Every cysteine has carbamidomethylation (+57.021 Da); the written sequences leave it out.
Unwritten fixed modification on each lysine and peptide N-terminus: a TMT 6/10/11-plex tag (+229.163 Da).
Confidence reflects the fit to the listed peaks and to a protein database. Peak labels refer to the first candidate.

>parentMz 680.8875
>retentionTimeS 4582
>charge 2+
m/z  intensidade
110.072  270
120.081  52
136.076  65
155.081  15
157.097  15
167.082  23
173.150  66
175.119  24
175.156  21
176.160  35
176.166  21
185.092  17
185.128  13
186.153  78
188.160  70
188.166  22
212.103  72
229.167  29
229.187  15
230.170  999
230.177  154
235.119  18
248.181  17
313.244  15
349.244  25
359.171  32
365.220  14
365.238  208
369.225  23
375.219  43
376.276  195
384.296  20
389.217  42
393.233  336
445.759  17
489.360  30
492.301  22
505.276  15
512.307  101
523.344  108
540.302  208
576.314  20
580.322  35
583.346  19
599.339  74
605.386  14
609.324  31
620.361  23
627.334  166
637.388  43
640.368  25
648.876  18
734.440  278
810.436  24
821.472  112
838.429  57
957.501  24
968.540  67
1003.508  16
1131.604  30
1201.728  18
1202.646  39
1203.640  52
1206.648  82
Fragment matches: immonium F = 120.081; immonium Y = 136.076; internal SP-CO = 157.097; internal SP-H2O = 167.082; internal SP = 185.092; internal PN = 212.103; intact tag = 230.170; internal PNF = 359.171; a1 = 365.238; y1 = 376.276; b1 = 393.233; a2 = 512.307; y2 = 523.344; b2 = 540.302; a3 = 599.339; b3-H2O = 609.324; y3-NH3 = 620.361; b3 = 627.334; y3 = 637.388; y4 = 734.440; a5 = 810.436; y5 = 821.472; b5 = 838.429; y6 = 968.540
Proposed peptide: YFSPNFK
Match confidence: 0.99
Close rivals: nothing close
Mods: only the fixed ones | Mass error: +0.9 ppm | Bonds covered: 6 of 6 | Protein match: Phosphatidylinositol 3,4,5-trisphosphate 3-phosphatase and dual-specificity protein phosphatase PTEN (PTEN, P60484) | Protein positions: 336-342 | Measured neutral mass: 1359.760 Da | Order not shown by the fragments: none

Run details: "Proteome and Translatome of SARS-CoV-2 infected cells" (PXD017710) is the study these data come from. The sample was prepared from Homo sapiens. Sample details: run type: fraction series; material: cells; fraction: 7. Proteins were digested with trypsin. The instrument was Q Exactive HF, and the fragmentation method was HCD.